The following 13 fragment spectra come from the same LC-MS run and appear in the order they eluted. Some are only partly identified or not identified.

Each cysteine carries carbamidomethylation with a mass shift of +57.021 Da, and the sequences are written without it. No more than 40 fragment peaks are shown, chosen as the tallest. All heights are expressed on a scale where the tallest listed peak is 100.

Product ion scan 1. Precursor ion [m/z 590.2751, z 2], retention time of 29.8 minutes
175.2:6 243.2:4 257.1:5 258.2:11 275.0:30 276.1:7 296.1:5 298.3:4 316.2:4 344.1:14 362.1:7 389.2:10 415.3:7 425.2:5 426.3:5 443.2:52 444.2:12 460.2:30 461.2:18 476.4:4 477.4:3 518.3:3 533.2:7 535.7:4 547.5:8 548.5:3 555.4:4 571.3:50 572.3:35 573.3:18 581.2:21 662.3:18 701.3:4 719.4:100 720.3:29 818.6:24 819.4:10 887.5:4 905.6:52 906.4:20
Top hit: NCSVGN[Deamidated]GTTIR
Reliability: good
Assigned peaks:
175.2 6 y1
243.2 4 n/a
257.1 5 b2-18
258.2 11 b2-17
275.0 30 b2
276.1 7 n/a
296.1 5 n/a
298.3 4 n/a
316.2 4 n/a
344.1 14 b3-18
362.1 7 b3
389.2 10 y3
415.3 7 n/a
425.2 5 n/a
426.3 5 n/a
443.2 52 b4-18
444.2 12 n/a
460.2 30 n/a
461.2 18 n/a
476.4 4 n/a
477.4 3 n/a
518.3 3 b5
533.2 7 y10^2
535.7 4 n/a
547.5 8 y5
548.5 3 y5 M+1
555.4 4 n/a
571.3 50 n/a
572.3 35 n/a
573.3 18 n/a
581.2 21 p-18^2
662.3 18 y6
701.3 4 y7-18
719.4 100 y7
720.3 29 y7 M+1
818.6 24 y8
819.4 10 y8 M+1
887.5 4 y9-18
905.6 52 y9
906.4 20 y9 M+1

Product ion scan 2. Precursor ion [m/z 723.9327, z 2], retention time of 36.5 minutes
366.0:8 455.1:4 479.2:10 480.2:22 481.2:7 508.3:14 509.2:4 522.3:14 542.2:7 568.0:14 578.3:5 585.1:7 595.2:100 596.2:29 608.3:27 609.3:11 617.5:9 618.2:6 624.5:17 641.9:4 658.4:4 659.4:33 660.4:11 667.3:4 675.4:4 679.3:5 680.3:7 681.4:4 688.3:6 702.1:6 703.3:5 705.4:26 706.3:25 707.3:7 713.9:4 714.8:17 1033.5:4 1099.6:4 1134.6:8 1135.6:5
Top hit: IVVSEKDKLSVTK isolated at M+1
Reliability: fair
Assigned peaks:
366.0 8 n/a
455.1 4 n/a
479.2 10 n/a
480.2 22 n/a
481.2 7 n/a
508.3 14 n/a
509.2 4 n/a
522.3 14 n/a
542.2 7 n/a
568.0 14 y10^2
578.3 5 n/a
585.1 7 n/a
595.2 100 n/a
596.2 29 n/a
608.3 27 y11-18^2
609.3 11 n/a
617.5 9 y11^2
618.2 6 n/a
624.5 17 n/a
641.9 4 n/a
658.4 4 n/a
659.4 33 n/a
660.4 11 n/a
667.3 4 n/a
675.4 4 y6
679.3 5 n/a
680.3 7 n/a
681.4 4 n/a
688.3 6 n/a
702.1 6 n/a
703.3 5 n/a
705.4 26 n/a
706.3 25 n/a
707.3 7 n/a
713.9 4 n/a
714.8 17 n/a
1033.5 4 n/a
1099.6 4 b10
1134.6 8 y10
1135.6 5 y10 M+1

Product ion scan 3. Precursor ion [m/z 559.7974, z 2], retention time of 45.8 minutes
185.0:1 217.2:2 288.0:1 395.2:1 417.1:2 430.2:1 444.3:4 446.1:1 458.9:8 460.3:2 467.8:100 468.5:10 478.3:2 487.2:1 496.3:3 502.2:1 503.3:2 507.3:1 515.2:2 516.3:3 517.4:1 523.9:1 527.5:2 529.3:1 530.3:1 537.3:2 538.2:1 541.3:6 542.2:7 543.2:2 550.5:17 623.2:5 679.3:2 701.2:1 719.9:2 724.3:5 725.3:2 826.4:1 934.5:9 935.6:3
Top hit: IAPLTGNSMSK
Reliability: fair
Assigned peaks:
185.0 1 n/a
217.2 2 n/a
288.0 1 n/a
395.2 1 n/a
417.1 2 n/a
430.2 1 n/a
444.3 4 n/a
446.1 1 n/a
458.9 8 y9-18^2
460.3 2 n/a
467.8 100 y9^2
468.5 10 n/a
478.3 2 n/a
487.2 1 n/a
496.3 3 b5
502.2 1 n/a
503.3 2 n/a
507.3 1 n/a
515.2 2 n/a
516.3 3 n/a
517.4 1 n/a
523.9 1 n/a
527.5 2 n/a
529.3 1 n/a
530.3 1 n/a
537.3 2 n/a
538.2 1 n/a
541.3 6 n/a
542.2 7 n/a
543.2 2 n/a
550.5 17 p-18^2
623.2 5 y6
679.3 2 n/a
701.2 1 n/a
719.9 2 n/a
724.3 5 y7
725.3 2 y7 M+1
826.4 1 n/a
934.5 9 y9
935.6 3 y9 M+1

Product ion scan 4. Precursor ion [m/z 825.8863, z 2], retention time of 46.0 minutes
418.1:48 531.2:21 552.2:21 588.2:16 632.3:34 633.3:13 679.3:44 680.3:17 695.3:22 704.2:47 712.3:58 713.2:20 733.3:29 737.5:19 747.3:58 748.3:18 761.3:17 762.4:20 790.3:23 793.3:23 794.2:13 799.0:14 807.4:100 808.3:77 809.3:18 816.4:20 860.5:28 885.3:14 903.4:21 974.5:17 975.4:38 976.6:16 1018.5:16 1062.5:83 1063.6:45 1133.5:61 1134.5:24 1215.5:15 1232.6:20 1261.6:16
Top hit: GTTEQASDLDTINER isolated at M+1
Reliability: firm
Assigned peaks:
418.1 48 y3
531.2 21 y4
552.2 21 n/a
588.2 16 b6
632.3 34 y5
633.3 13 y5 M+1
679.3 44 n/a
680.3 17 n/a
695.3 22 n/a
704.2 47 n/a
712.3 58 n/a
713.2 20 n/a
733.3 29 n/a
737.5 19 y13-18^2
747.3 58 y6
748.3 18 y6 M+1
761.3 17 n/a
762.4 20 n/a
790.3 23 b8
793.3 23 n/a
794.2 13 n/a
799.0 14 n/a
807.4 100 n/a
808.3 77 n/a
809.3 18 n/a
816.4 20 p-18^2
860.5 28 y7
885.3 14 b9-18
903.4 21 b9
974.5 17 n/a
975.4 38 y8
976.6 16 y8 M+1
1018.5 16 b10
1062.5 83 y9
1063.6 45 y9 M+1
1133.5 61 y10
1134.5 24 y10 M+1
1215.5 15 b12-17
1232.6 20 b12
1261.6 16 y11

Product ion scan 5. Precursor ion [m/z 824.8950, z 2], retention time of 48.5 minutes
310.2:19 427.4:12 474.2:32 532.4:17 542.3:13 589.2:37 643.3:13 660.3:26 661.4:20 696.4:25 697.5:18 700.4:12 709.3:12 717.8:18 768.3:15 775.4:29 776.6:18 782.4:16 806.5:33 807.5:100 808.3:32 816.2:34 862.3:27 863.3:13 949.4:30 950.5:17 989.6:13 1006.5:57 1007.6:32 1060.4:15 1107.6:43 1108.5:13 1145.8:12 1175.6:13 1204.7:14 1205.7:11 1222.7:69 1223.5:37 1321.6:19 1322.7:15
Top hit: ITIVDTGSSDAN[Deamidated]GGANR
Reliability: firm
Assigned peaks:
310.2 19 b3-18
427.4 12 b4
474.2 32 y5
532.4 17 n/a
542.3 13 b5
589.2 37 y6
643.3 13 b6
660.3 26 y7
661.4 20 n/a
696.4 25 n/a
697.5 18 n/a
700.4 12 b7
709.3 12 n/a
717.8 18 y15^2
768.3 15 y16^2
775.4 29 y8
776.6 18 y8 M+1
782.4 16 n/a
806.5 33 n/a
807.5 100 n/a
808.3 32 n/a
816.2 34 p-18^2
862.3 27 y9
863.3 13 y9 M+1
949.4 30 y10
950.5 17 y10 M+1
989.6 13 b10
1006.5 57 y11
1007.6 32 y11 M+1
1060.4 15 b11
1107.6 43 y12
1108.5 13 y12 M+1
1145.8 12 n/a
1175.6 13 b12
1204.7 14 n/a
1205.7 11 n/a
1222.7 69 y13
1223.5 37 y13 M+1
1321.6 19 y14
1322.7 15 y14 M+1

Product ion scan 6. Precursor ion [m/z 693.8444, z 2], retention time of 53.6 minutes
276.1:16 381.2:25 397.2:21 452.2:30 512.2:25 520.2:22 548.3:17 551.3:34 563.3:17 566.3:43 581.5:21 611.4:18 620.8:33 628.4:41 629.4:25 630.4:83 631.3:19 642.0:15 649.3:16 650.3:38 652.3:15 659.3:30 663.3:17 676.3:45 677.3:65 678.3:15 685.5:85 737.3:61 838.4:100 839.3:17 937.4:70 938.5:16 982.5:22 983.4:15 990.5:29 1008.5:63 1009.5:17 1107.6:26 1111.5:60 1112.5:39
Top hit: FKEEELVDYSK
Reliability: firm
Assigned peaks:
276.1 16 b2
381.2 25 n/a
397.2 21 y3
452.2 30 n/a
512.2 25 y4
520.2 22 n/a
548.3 17 n/a
551.3 34 n/a
563.3 17 n/a
566.3 43 n/a
581.5 21 n/a
611.4 18 y5
620.8 33 y10^2 or b10^2
628.4 41 n/a
629.4 25 n/a
630.4 83 n/a
631.3 19 n/a
642.0 15 n/a
649.3 16 n/a
650.3 38 n/a
652.3 15 n/a
659.3 30 n/a
663.3 17 b5
676.3 45 n/a
677.3 65 n/a
678.3 15 n/a
685.5 85 n/a
737.3 61 n/a
838.4 100 n/a
839.3 17 n/a
937.4 70 n/a
938.5 16 n/a
982.5 22 y8
983.4 15 y8 M+1
990.5 29 b8
1008.5 63 n/a
1009.5 17 n/a
1107.6 26 n/a
1111.5 60 y9
1112.5 39 y9 M+1

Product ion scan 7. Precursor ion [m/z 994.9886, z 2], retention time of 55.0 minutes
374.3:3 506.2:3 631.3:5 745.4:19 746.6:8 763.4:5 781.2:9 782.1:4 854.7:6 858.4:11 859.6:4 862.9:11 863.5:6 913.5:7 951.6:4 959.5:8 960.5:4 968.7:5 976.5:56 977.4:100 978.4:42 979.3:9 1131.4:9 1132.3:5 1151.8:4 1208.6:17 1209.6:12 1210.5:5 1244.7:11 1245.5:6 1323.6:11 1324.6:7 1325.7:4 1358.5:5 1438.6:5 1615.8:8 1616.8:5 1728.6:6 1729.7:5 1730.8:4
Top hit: YTGTQDN[Deamidated]GGVHINSGIINK
Reliability: firm
Assigned peaks:
374.3 3 y3
506.2 3 n/a
631.3 5 y6
745.4 19 y7
746.6 8 y7 M+1
763.4 5 n/a
781.2 9 b7
782.1 4 b7 M+1
854.7 6 n/a
858.4 11 y8
859.6 4 y8 M+1
862.9 11 y17^2
863.5 6 n/a
913.5 7 y18^2
951.6 4 n/a
959.5 8 n/a
960.5 4 n/a
968.7 5 n/a
976.5 56 b10-18
977.4 100 y9-18 or b10-17
978.4 42 n/a
979.3 9 n/a
1131.4 9 b11
1132.3 5 b11 M+1
1151.8 4 n/a
1208.6 17 y12
1209.6 12 y12 M+1
1210.5 5 n/a
1244.7 11 b12
1245.5 6 b12 M+1
1323.6 11 y13
1324.6 7 y13 M+1
1325.7 4 n/a
1358.5 5 b13
1438.6 5 y14
1615.8 8 b16
1616.8 5 b16 M+1
1728.6 6 b17
1729.7 5 b17 M+1
1730.8 4 n/a

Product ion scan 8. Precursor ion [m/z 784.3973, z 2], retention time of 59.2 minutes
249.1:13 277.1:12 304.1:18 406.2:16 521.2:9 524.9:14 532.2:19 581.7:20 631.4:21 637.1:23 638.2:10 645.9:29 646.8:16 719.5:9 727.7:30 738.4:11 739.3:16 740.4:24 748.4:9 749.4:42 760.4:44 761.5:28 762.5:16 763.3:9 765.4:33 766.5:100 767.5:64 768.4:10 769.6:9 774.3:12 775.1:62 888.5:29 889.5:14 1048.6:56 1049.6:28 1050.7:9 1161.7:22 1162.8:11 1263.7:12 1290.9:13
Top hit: LYEICKEVVEER isolated at M+1
Reliability: firm
Assigned peaks:
249.1 13 a2
277.1 12 b2
304.1 18 y2
406.2 16 b3
521.2 9 n/a
524.9 14 y8^2
532.2 19 y4
581.7 20 n/a
631.4 21 y5
637.1 23 n/a
638.2 10 n/a
645.9 29 y10^2
646.8 16 n/a
719.5 9 n/a
727.7 30 y11^2
738.4 11 n/a
739.3 16 n/a
740.4 24 n/a
748.4 9 n/a
749.4 42 n/a
760.4 44 y6
761.5 28 n/a
762.5 16 n/a
763.3 9 n/a
765.4 33 n/a
766.5 100 n/a
767.5 64 n/a
768.4 10 n/a
769.6 9 n/a
774.3 12 n/a
775.1 62 p-18^2
888.5 29 y7
889.5 14 y7 M+1
1048.6 56 y8
1049.6 28 y8 M+1
1050.7 9 n/a
1161.7 22 y9
1162.8 11 y9 M+1
1263.7 12 b10
1290.9 13 n/a

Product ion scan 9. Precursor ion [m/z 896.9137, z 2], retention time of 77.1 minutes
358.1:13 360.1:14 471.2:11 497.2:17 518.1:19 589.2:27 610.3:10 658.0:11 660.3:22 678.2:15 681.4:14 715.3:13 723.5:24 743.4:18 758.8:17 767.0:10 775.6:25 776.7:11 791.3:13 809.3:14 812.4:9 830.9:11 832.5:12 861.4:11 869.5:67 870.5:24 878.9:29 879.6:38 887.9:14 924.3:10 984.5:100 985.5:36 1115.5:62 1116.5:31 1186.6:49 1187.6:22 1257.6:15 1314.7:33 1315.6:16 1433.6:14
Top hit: EFAMGAAMN[Deamidated]GMALHGGVK
Reliability: firm
Assigned peaks:
358.1 13 n/a
360.1 14 y4
471.2 11 n/a
497.2 17 y5
518.1 19 b5-18
589.2 27 b6-18
610.3 10 y6
658.0 11 y14^2
660.3 22 b7-18
678.2 15 b7
681.4 14 y7
715.3 13 n/a
723.5 24 y15^2
743.4 18 n/a
758.8 17 y16^2
767.0 10 n/a
775.6 25 n/a
776.7 11 n/a
791.3 13 b8-18
809.3 14 b8
812.4 9 y8
830.9 11 n/a
832.5 12 y17^2
861.4 11 n/a
869.5 67 y9
870.5 24 y9 M+1
878.9 29 n/a
879.6 38 n/a
887.9 14 p-18^2
924.3 10 b9
984.5 100 y10
985.5 36 y10 M+1
1115.5 62 y11
1116.5 31 y11 M+1
1186.6 49 y12
1187.6 22 y12 M+1
1257.6 15 y13
1314.7 33 y14
1315.6 16 y14 M+1
1433.6 14 b14

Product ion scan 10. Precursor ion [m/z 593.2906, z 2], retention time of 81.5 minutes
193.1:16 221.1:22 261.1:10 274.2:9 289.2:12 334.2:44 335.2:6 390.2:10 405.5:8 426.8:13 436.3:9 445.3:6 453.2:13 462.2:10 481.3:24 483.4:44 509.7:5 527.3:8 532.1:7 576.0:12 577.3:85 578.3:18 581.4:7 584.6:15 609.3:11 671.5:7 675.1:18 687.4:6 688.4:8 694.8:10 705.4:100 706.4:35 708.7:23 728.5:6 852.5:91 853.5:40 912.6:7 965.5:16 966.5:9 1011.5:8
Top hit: GYLFQN[Deamidated]GMVR
Reliability: firm
Assigned peaks:
193.1 16 a2
221.1 22 b2
261.1 10 n/a
274.2 9 y2
289.2 12 y5^2
334.2 44 b3
335.2 6 n/a
390.2 10 n/a
405.5 8 y3
426.8 13 y7^2
436.3 9 n/a
445.3 6 y4-17
453.2 13 a4
462.2 10 y4
481.3 24 b4
483.4 44 y8^2
509.7 5 n/a
527.3 8 n/a
532.1 7 n/a
576.0 12 n/a
577.3 85 y5
578.3 18 y5 M+1
581.4 7 a5
584.6 15 p-18^2
609.3 11 b5
671.5 7 n/a
675.1 18 n/a
687.4 6 y6-18
688.4 8 y6-17
694.8 10 n/a
705.4 100 y6
706.4 35 y6 M+1
708.7 23 n/a
728.5 6 n/a
852.5 91 y7
853.5 40 y7 M+1
912.6 7 b8
965.5 16 y8
966.5 9 y8 M+1
1011.5 8 b9

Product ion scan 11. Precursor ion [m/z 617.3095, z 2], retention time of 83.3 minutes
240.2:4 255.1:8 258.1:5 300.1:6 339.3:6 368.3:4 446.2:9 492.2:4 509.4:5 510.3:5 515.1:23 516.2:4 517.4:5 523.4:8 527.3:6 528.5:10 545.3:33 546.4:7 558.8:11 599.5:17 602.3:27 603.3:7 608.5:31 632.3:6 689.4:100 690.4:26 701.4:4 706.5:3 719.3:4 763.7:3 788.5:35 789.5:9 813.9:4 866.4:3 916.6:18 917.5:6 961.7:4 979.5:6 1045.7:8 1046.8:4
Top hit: STEQVSSFLHV
Reliability: firm
Assigned peaks:
240.2 4 n/a
255.1 8 y2
258.1 5 n/a
300.1 6 b3-18
339.3 6 n/a
368.3 4 y3
446.2 9 b4
492.2 4 n/a
509.4 5 n/a
510.3 5 n/a
515.1 23 n/a
516.2 4 n/a
517.4 5 a5
523.4 8 y9^2
527.3 6 b5-18
528.5 10 n/a
545.3 33 b5
546.4 7 b5 M+1
558.8 11 b10^2
599.5 17 n/a
602.3 27 y5
603.3 7 y5 M+1
608.5 31 p-18^2
632.3 6 b6
689.4 100 y6
690.4 26 y6 M+1
701.4 4 b7-18
706.5 3 n/a
719.3 4 b7
763.7 3 n/a
788.5 35 y7
789.5 9 y7 M+1
813.9 4 n/a
866.4 3 b8
916.6 18 y8
917.5 6 y8 M+1
961.7 4 n/a
979.5 6 b9
1045.7 8 y9
1046.8 4 y9 M+1

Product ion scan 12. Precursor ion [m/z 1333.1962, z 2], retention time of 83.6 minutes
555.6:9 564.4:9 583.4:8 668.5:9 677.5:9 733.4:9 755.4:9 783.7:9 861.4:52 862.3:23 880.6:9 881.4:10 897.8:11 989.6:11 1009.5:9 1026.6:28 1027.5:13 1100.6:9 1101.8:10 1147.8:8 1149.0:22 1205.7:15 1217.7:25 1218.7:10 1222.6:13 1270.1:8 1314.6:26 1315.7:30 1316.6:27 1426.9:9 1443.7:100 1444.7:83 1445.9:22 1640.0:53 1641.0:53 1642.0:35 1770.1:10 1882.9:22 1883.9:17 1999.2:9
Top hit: AALDALLN[Deamidated]NEPVPTQQKPSIGCSIK
Reliability: good
Other candidates: AALDALLNN[Deamidated]EPVPTQQKPSIGCSIK - speculative
The doubt is over which residue is modified.
Assigned peaks (top candidate):
555.6 9 b6
564.4 9 y5
583.4 8 n/a
668.5 9 b7
677.5 9 y6
733.4 9 n/a
755.4 9 a8
783.7 9 b8
861.4 52 y8
862.3 23 y8 M+1
880.6 9 b9-17
881.4 10 n/a
897.8 11 b9
989.6 11 y9
1009.5 9 b10-17
1026.6 28 b10
1027.5 13 b10 M+1
1100.6 9 y10-17
1101.8 10 n/a
1147.8 8 n/a
1149.0 22 n/a
1205.7 15 b12-17 or y22^2
1217.7 25 n/a
1218.7 10 n/a
1222.6 13 b12
1270.1 8 n/a
1314.6 26 n/a
1315.7 30 n/a
1316.6 27 n/a
1426.9 9 y13-17
1443.7 100 y13
1444.7 83 y13 M+1
1445.9 22 n/a
1640.0 53 y15
1641.0 53 y15 M+1
1642.0 35 n/a
1770.1 10 n/a
1882.9 22 y17
1883.9 17 y17 M+1
1999.2 9 n/a

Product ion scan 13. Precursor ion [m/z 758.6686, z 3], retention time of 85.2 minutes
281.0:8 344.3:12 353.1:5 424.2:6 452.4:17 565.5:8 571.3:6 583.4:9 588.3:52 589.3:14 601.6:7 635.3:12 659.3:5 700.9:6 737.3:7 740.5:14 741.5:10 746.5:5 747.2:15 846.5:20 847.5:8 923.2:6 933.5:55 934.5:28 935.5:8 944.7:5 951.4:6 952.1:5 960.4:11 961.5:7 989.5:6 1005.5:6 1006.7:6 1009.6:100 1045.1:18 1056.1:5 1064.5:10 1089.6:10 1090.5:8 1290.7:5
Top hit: WAN[Deamidated]GNADKFPYYGSMFGGYK
Reliability: fair
Other candidates: WANGN[Deamidated]ADKFPYYGSMFGGYK - speculative
The doubt is over which residue is modified.
Assigned peaks (top candidate):
281.0 8 n/a
344.3 12 n/a
353.1 5 n/a
424.2 6 y4
452.4 17 n/a
565.5 8 n/a
571.3 6 y5
583.4 9 n/a
588.3 52 n/a
589.3 14 n/a
601.6 7 n/a
635.3 12 y11^2
659.3 5 n/a
700.9 6 n/a
737.3 7 n/a
740.5 14 n/a
741.5 10 n/a
746.5 5 n/a
747.2 15 n/a
846.5 20 y8
847.5 8 y8 M+1
923.2 6 y16^2
933.5 55 n/a
934.5 28 n/a
935.5 8 n/a
944.7 5 n/a
951.4 6 y17^2
952.1 5 n/a
960.4 11 n/a
961.5 7 n/a
989.5 6 n/a
1005.5 6 b9
1006.7 6 n/a
1009.6 100 y9
1045.1 18 n/a
1056.1 5 n/a
1064.5 10 b19^2
1089.6 10 n/a
1090.5 8 n/a
1290.7 5 n/a

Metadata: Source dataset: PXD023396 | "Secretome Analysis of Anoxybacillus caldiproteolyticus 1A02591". The sample was prepared from Thermaerobacillus caldiproteolyticus. The proteins were cleaved with trypsin. Note that the data were acquired on LTQ Orbitrap Elite with CID fragmentation. The fragment scans are low resolution (about ±0.5 m/z).